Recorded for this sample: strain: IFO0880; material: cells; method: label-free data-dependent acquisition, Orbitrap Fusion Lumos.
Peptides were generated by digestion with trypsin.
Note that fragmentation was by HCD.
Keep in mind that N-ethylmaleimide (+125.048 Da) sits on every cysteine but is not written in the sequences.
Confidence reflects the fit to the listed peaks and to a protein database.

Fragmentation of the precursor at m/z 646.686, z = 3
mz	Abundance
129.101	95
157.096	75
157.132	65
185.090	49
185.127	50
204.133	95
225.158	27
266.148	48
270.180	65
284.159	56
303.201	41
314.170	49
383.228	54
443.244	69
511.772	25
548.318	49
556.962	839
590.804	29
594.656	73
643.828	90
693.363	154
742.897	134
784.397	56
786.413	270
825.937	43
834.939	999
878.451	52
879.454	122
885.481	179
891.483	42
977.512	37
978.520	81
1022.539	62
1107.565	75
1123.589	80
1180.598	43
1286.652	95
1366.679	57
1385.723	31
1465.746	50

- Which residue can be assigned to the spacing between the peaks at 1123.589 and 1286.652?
  gap=163.063; residue=tyrosine (Y); residue mass=163.063

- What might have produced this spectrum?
  GVIPSVVYTHPEVAWVGK (confident, 99%)

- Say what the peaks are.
  * 834.939 = y15²⁺
* 556.962 = y15³⁺
* 786.413 = y14²⁺
* 885.481 = y8
* 693.363 = y12²⁺
* 742.897 = y13²⁺
* 1286.652 = y11
* 129.101 = a2
* 204.133 = y2
* 643.828 = y11²⁺
* 1123.589 = y10
* 157.096 = b2
* 594.656 = y16³⁺
* 443.244 = y8²⁺
* 270.180 = b3
* 1022.539 = y9
* 284.159 = int. PSV
* 383.228 = int. PSVV
* 185.090 = int. PS
* 266.148 = int. PSV-H2O
* 825.937 = y15-H2O²⁺
* 891.483 = y16²⁺
* 303.201 = y3
* 1385.723 = y12
* 511.772 = y9²⁺